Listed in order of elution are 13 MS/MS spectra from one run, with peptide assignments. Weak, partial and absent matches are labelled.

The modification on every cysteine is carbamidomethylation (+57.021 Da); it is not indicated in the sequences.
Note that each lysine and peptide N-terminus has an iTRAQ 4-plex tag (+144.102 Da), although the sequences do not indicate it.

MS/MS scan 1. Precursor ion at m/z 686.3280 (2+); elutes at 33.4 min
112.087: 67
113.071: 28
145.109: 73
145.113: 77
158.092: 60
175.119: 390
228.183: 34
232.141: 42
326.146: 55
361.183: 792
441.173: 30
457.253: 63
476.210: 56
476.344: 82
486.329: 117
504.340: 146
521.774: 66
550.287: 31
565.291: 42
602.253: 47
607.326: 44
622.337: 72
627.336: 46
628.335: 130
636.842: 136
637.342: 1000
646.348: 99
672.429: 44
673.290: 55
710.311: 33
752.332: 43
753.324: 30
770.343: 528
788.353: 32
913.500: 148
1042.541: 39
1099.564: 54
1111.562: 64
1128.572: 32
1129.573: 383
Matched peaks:
175.119	y(1)
361.183	y(3)
476.210	y(4)
232.141	b(1)
504.340	b(2)
672.429	b(4)
158.092	y(1)-NH3
602.253	y(6)-H3PO4
673.290	y(7)-H3PO4
770.343	y(8)-H3PO4
1042.541	y(9)-H3PO4
521.774	y(9)-H3PO4^2+
486.329	b(2)-H2O
913.500	b(7)-H3PO4
457.253	b(7)-H3PO4^2+
1099.564	b(9)-H3PO4
550.287	b(9)-H3PO4^2+
476.344	a(2)
637.342	p-H3PO4^2+
112.087	imm R-NH3
145.109	intact tag
Likeliest peptide: SKPAGS(ph)DGER
Match confidence: firm
PTMs: phosphorylation on S6
Elemental formula: C47[13C]6H91N16[15N]2O22P
Precursor mass error: -1.5 ppm
Matched intensity: 73%
Source protein: Heterogeneous nuclear ribonucleoprotein U-like protein 2 (Hnrnpul2, Q00PI9)
Residues the ladder does not order: P3-A4, G5-S6, G8-E9

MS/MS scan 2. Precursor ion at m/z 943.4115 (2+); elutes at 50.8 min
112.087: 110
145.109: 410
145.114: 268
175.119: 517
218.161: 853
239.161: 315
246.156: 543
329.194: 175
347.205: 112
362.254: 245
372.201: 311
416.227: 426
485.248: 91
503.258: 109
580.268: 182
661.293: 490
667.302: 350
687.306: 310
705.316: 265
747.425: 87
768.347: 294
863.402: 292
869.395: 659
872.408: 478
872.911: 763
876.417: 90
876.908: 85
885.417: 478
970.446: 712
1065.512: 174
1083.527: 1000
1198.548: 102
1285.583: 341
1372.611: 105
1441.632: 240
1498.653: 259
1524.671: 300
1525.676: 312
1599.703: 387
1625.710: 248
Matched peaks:
175.119	y(1)
580.268	y(6)
667.302	y(7)
768.347	y(8)
869.395	y(9)
970.446	y(10)
1083.527	y(11)
1198.548	y(12)
1285.583	y(13)
1372.611	y(14)
246.156	b(1)
347.205	b(2)
1065.512	y(11)-H2O
1441.632	y(15)-H3PO4
329.194	b(2)-H2O
416.227	b(3)-H3PO4
503.258	b(4)-H3PO4
705.316	b(6)-H3PO4
218.161	a(1)
112.087	imm R-NH3
145.109	intact tag
Likeliest peptide: TTS(ph)SSDLTTTSSSSGSR
Match confidence: good
Close rivals: TTSS(ph)SDLTTTSSSSGSR - speculative
PTMs: phosphorylation on S3
Elemental formula: C66[13C]3H121N21[15N]O37P
Precursor mass error: +0.7 ppm
Matched intensity: 57%
Source protein: DDB1- and CUL4-associated factor 10 (Dcaf10, A2AKB9)
Residues the ladder does not order: S12-S16

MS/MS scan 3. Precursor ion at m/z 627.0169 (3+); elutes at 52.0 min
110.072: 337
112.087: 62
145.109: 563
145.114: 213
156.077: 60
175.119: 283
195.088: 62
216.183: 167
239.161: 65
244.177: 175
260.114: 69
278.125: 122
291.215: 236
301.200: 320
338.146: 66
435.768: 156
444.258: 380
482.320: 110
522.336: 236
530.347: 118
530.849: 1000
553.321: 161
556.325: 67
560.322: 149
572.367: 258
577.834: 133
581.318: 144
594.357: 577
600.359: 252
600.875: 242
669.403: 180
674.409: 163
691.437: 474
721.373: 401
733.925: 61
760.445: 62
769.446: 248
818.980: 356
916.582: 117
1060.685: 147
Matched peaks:
291.215	y(1)
691.437	y(4)
482.320	y(5)^2+
1060.685	y(6)
530.849	y(6)^2+
244.177	b(1)
444.258	b(3)
581.318	b(4)
674.409	y(4)-NH3
522.336	y(6)-NH3^2+
572.367	y(7)-H3PO4^2+
600.875	y(8)-H3PO4^2+
669.403	y(9)-H3PO4^2+
733.925	y(10)-H3PO4^2+
769.446	y(11)-H3PO4^2+
721.373	b(6)-H3PO4
216.183	a(1)
553.321	a(4)
594.357	p-H3PO4^3+
195.088	internal HG
338.146	internal AEH
110.072	imm H
112.087	imm R-NH3
145.109	intact tag
Likeliest peptide: VAEHGT(ph)PKPFRK
Match confidence: firm
PTMs: phosphorylation on T6
Elemental formula: C74[13C]9H136N22[15N]3O22P
Precursor mass error: +2.5 ppm
Matched intensity: 72%
Source protein: Rho guanine nucleotide exchange factor 12 (Arhgef12, Q8R4H2)
Residues the ladder does not order: A2-E3, G5-T6, P9-R11

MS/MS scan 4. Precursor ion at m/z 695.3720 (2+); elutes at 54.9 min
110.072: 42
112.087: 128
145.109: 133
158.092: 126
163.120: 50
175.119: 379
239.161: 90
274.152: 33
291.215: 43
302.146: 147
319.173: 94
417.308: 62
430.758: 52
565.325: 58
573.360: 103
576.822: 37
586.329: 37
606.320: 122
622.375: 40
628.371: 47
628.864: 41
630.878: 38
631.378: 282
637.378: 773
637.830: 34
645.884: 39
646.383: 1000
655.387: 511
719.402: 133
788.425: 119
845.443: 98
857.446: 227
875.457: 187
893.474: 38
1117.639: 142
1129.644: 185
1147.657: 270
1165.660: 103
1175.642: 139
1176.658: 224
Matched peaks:
175.119	y(1)
319.173	y(3)
606.320	y(6)
719.402	y(7)
417.308	b(1)
158.092	y(1)-NH3
302.146	y(3)-NH3
788.425	y(8)-H3PO4
875.457	y(9)-H3PO4
573.360	b(3)-H3PO4
430.758	b(6)-H3PO4^2+
1117.639	b(9)-H3PO4
646.383	p-H3PO4^2+
112.087	imm R-NH3
145.109	intact tag
Likeliest peptide: KSS(ph)ISSISGR
Match confidence: good
Close rivals: KS(ph)SISSISGR - speculative
PTMs: phosphorylation on S3
Elemental formula: C49[13C]6H101N16[15N]2O21P
Precursor mass error: +1.9 ppm
Matched intensity: 46%
Source protein: Pleckstrin homology-like domain family B member 2 (Phldb2, Q8K1N2)
Residues the ladder does not order: S2-S3, S5-I7, S8-G9

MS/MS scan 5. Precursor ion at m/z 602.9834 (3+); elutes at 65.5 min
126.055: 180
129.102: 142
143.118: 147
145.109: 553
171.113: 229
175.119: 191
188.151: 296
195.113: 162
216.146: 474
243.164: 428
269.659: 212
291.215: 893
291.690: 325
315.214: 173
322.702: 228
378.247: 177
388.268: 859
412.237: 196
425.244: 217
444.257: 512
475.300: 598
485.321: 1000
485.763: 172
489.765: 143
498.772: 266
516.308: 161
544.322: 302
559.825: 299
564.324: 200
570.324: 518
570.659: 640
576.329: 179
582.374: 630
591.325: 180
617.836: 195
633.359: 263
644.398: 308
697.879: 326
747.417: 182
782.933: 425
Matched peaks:
291.215	y(1)
378.247	y(2)
475.300	y(3)
216.146	b(1)
315.214	b(2)
444.257	b(3)
591.325	b(4)
544.322	y(4)-H3PO4
516.308	y(8)-H3PO4^2+
559.825	y(9)-H3PO4^2+
633.359	y(10)-H3PO4^2+
697.879	y(11)-H3PO4^2+
747.417	y(12)-H3PO4^2+
617.836	b(10)-H3PO4^2+
188.151	a(1)
570.324	p-H3PO4^3+
145.109	intact tag
570.659	p-H3PO4^3+ isotope
Likeliest peptide: AVEFSSGAKS(ph)PSK
Match confidence: good
Close rivals: AVEFSS(ph)GAKSPSK - speculative
PTMs: phosphorylation on S10
Elemental formula: C68[13C]9H128N18[15N]3O26P
Precursor mass error: -0.3 ppm
Matched intensity: 50%
Source protein: Adenomatous polyposis coli protein (Apc, Q61315)
Residues the ladder does not order: S5-S10

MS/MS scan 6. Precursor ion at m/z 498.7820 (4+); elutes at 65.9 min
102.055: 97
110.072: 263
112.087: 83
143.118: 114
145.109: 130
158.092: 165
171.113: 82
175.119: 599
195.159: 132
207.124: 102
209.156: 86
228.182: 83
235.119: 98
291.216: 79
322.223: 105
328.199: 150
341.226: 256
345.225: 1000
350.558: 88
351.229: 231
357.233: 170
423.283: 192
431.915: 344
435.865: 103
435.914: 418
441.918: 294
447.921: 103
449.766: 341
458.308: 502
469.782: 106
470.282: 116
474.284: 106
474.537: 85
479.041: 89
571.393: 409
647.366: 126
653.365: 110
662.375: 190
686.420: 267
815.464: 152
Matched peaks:
175.119	y(1)
345.225	y(3)
458.308	y(4)
571.393	y(5)
686.420	y(6)
815.464	y(7)
209.156	b(1)^2+
158.092	y(1)-NH3
328.199	y(3)-NH3
423.283	b(4)-H3PO4^2+
662.375	b(8)-H3PO4^2+
474.284	p-H3PO4^4+
143.118	internal IG-CO
171.113	internal IG
207.124	internal PH-CO
235.119	internal PH
102.055	imm E
110.072	imm H
112.087	imm R-NH3
145.109	intact tag
474.537	p-H3PO4^4+ isotope
Likeliest peptide: KSS(ph)KPHEDIIGIR
Match confidence: tentative
Close rivals: KS(ph)SKPHEDIIGIR - tentative
Source protein: Phosphatidylinositide phosphatase SAC2 (Inpp5f, Q8CDA1)

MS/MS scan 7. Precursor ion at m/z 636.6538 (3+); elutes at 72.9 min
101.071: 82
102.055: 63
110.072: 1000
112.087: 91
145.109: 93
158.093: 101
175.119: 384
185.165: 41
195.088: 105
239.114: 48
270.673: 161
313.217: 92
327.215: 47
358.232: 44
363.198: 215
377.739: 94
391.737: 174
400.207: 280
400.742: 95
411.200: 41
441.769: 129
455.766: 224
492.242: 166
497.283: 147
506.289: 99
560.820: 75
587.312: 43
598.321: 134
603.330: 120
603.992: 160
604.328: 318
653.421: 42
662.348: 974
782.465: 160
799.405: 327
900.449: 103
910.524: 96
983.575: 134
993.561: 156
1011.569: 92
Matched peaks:
175.119	y(1)
363.198	y(3)
492.242	y(4)
662.348	y(6)
799.405	y(7)
400.207	y(7)^2+
900.449	y(8)
358.232	b(2)
158.093	y(1)-NH3
587.312	y(5)-H2O
270.673	b(4)-H3PO4^2+
653.421	b(5)-H3PO4
327.215	b(5)-H3PO4^2+
782.465	b(6)-H3PO4
391.737	b(6)-H3PO4^2+
910.524	b(7)-H3PO4
455.766	b(7)-H3PO4^2+
1011.569	b(8)-H3PO4
506.289	b(8)-H3PO4^2+
603.330	b(10)-H3PO4^2+
603.992	p-H3PO4^3+
195.088	internal HG
239.114	internal TH
101.071	imm Q
102.055	imm E
110.072	imm H
112.087	imm R-NH3
145.109	intact tag
604.328	p-H3PO4^3+ isotope
Likeliest peptide: GRLS(ph)LEQTHGLETSR
Match confidence: firm
PTMs: phosphorylation on S4
Elemental formula: C73[13C]3H131N25[15N]O29P
Precursor mass error: +0.6 ppm
Matched intensity: 84%
Source protein: Cell cycle checkpoint protein RAD17 (Rad17, Q6NXW6)
Residues the ladder does not order: G1-R2, L3-Q7, G10-L11, T13-S14

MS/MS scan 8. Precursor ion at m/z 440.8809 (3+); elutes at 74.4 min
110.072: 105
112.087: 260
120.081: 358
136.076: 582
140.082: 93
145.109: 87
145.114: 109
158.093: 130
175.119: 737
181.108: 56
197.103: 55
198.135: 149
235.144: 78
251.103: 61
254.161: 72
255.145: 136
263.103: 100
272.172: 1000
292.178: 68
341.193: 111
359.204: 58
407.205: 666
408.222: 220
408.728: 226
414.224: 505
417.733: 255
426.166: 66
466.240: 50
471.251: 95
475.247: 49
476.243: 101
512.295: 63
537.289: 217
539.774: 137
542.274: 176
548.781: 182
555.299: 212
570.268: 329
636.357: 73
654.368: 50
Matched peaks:
175.119	y(1)
272.172	y(2)
292.178	b(1)
407.205	b(2)
570.268	b(3)
158.093	y(1)-NH3
254.161	y(2)-H2O
255.145	y(2)-NH3
341.193	y(3)-H3PO4
408.728	y(7)-H3PO4^2+
466.240	y(8)-H3PO4^2+
476.243	b(7)-H3PO4^2+
542.274	a(3)
408.222	p-H3PO4^3+
112.087	imm R-NH3
120.081	imm F
136.076	imm Y
145.109	intact tag
Likeliest peptide: FDYVGRS(ph)PR
Match confidence: firm
PTMs: phosphorylation on S7
Elemental formula: C53[13C]3H86N16[15N]O18P
Precursor mass error: +4.8 ppm
Matched intensity: 66%
Source protein: SLIT-ROBO Rho GTPase-activating protein 3 (Srgap3, Q812A2)
Residues the ladder does not order: V4-S7

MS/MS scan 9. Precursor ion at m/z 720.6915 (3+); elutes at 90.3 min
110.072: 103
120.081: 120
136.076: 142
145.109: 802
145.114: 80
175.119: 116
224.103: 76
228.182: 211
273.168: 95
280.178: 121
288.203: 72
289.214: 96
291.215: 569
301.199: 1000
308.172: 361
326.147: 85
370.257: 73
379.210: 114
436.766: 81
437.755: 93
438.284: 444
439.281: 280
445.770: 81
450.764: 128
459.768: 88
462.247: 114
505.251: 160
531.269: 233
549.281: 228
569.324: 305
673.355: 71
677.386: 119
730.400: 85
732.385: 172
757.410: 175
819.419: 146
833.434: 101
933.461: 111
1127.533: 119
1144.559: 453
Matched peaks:
291.215	y(1)
438.284	y(2)
569.324	y(3)
732.385	y(4)
819.419	y(5)
933.461	y(6)
1144.559	y(8)
757.410	y(10)^2+
308.172	b(1)
379.210	b(2)
1127.533	y(8)-NH3
462.247	b(3)-H2O
549.281	b(4)-H3PO4
459.768	b(6)-H3PO4^2+
280.178	a(1)
326.147	internal PNN
370.257	internal PK
120.081	imm F
136.076	imm Y
145.109	intact tag
Likeliest peptide: YATS(ph)PKPNNSYMFK
Match confidence: fair
Close rivals: YAT(ph)SPKPNNSYMFK - speculative
Source protein: Protein FAM117B (Fam117b, Q3U3E2)

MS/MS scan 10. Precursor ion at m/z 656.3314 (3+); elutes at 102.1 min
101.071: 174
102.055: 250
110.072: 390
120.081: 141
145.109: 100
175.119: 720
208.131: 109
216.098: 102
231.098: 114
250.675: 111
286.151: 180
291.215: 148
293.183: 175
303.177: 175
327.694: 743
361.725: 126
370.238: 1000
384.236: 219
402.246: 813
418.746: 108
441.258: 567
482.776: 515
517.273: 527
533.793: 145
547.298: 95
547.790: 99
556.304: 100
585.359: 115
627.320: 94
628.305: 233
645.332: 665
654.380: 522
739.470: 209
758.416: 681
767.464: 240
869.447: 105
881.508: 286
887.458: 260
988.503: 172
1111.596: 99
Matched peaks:
175.119	y(1)
303.177	y(2)
402.246	y(3)
517.273	y(4)
645.332	y(5)
758.416	y(6)
887.458	y(7)
988.503	y(8)
208.131	b(2)^2+
585.359	b(4)
293.183	b(4)^2+
286.151	y(2)-NH3
627.320	y(5)-H2O
628.305	y(5)-NH3
869.447	y(7)-H2O
654.380	b(5)-H3PO4
327.694	b(5)-H3PO4^2+
767.464	b(6)-H3PO4
384.236	b(6)-H3PO4^2+
881.508	b(7)-H3PO4
441.258	b(7)-H3PO4^2+
1111.596	b(9)-H3PO4
556.304	b(9)-H3PO4^2+
216.098	internal NT
231.098	internal TE
101.071	imm Q
102.055	imm E
145.109	intact tag
Likeliest peptide: RNLGS(ph)INTELQDVQR
Match confidence: firm
PTMs: phosphorylation on S5
Elemental formula: C75[13C]3H136N26[15N]O30P
Precursor mass error: -1.6 ppm
Matched intensity: 73%
Source protein: Vesicle-trafficking protein SEC22b (Sec22b, O08547)
Residues the ladder does not order: R1-N2, L3-G4, S5-N7

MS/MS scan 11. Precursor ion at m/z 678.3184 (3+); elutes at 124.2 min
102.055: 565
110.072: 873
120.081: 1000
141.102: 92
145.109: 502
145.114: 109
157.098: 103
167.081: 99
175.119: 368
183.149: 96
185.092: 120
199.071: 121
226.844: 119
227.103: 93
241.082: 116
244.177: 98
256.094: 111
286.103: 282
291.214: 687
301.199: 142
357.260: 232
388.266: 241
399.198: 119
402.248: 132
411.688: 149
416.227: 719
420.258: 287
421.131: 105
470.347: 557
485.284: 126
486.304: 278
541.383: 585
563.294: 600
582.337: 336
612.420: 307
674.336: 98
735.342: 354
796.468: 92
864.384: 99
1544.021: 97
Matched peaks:
175.119	y(1)
416.227	y(4)
244.177	b(1)
357.260	b(2)
470.347	b(3)
541.383	b(4)
399.198	y(4)-NH3
145.109	intact tag
Likeliest peptide: VLLAGGAS(ph)S(ph)GAGDTRPGSR
Match confidence: speculative
Close rivals: VLLAGGAS(ph)SGAGDT(ph)RPGSR - speculative; VLLAGGASS(ph)GAGDT(ph)RPGSR - speculative
Source protein: Atrial natriuretic peptide receptor 3 (Npr3, P70180)

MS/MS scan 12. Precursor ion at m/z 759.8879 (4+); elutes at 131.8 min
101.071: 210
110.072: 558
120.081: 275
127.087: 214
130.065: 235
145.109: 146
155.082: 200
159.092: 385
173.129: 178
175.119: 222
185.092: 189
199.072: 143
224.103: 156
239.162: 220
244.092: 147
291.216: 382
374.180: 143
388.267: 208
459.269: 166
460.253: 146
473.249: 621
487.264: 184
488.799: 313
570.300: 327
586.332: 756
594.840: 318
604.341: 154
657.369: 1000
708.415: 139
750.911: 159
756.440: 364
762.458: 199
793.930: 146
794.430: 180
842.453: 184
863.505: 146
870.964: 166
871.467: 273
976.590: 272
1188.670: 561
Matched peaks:
175.119	y(1)
762.458	y(5)
863.505	y(6)
976.590	y(7)
488.799	y(7)^2+
1188.670	y(9)
594.840	y(9)^2+
473.249	b(3)
586.332	b(4)
657.369	b(5)
756.440	b(6)
750.911	y(12)-NH3^2+
793.930	y(13)-H3PO4^2+
842.453	y(14)-H3PO4^2+
870.964	y(15)-H3PO4^2+
127.087	internal GP-CO
155.082	internal GP
101.071	imm Q
145.109	intact tag
794.430	y(13)-H3PO4^2+ isotope
871.467	y(15)-H3PO4^2+ isotope
Likeliest peptide: AEQLAVNGASLGPS(ph)ISEPDLTSVKER
Match confidence: tentative
Close rivals: AEQLAVNGASLGPSIS(ph)EPDLTSVKER - tentative
Source protein: Tyrosine-protein phosphatase non-receptor type 14 (Ptpn14, Q62130)

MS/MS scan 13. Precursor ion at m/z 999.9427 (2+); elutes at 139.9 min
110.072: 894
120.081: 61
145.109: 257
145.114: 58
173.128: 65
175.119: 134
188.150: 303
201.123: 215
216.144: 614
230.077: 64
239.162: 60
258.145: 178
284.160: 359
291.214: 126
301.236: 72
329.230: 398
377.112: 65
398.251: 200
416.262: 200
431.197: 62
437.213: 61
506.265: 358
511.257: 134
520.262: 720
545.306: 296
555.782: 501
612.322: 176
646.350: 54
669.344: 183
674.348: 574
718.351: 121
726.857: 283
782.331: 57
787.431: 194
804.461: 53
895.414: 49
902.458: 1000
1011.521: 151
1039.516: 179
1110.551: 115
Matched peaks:
216.144	b(1)
329.230	b(2)
416.262	b(3)
545.306	b(4)
674.348	b(5)
787.431	b(6)
902.458	b(7)
1039.516	b(8)
520.262	b(8)^2+
1110.551	b(9)
555.782	b(9)^2+
612.322	b(10)^2+
669.344	b(11)^2+
726.857	b(12)^2+
201.123	y(2)-H3PO4
398.251	b(3)-H2O
511.257	b(8)-H2O^2+
188.150	a(1)
301.236	a(2)
646.350	a(5)
1011.521	a(8)
230.077	internal ND
377.112	internal NDM(ox)
437.213	internal LDHA
110.072	imm H
145.109	intact tag
Likeliest peptide: AISEELDHALNDM(ox)TS(ph)I
Match confidence: good
Close rivals: AISEELDHALNDM(ox)T(ph)SI - speculative
PTMs: oxidation on M13 and phosphorylation on S15
Elemental formula: C77[13C]3H132N20[15N]O34PS
Precursor mass error: -3.3 ppm
Matched intensity: 82%
Source protein: Tropomyosin alpha-1 chain (Tpm1, P58771)
Residues the ladder does not order: M13-I16

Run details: The biological material was derived from Mus musculus. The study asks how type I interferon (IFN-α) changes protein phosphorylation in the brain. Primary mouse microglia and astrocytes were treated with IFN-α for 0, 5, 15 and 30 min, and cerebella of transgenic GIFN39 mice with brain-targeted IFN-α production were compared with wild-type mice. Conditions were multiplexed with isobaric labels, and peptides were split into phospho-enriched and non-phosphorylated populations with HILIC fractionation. Sample conditions: material: primary astrocytes; extract: singly phosphorylated peptides; fraction: 2. Digestion: trypsin. Data acquired on Q Exactive.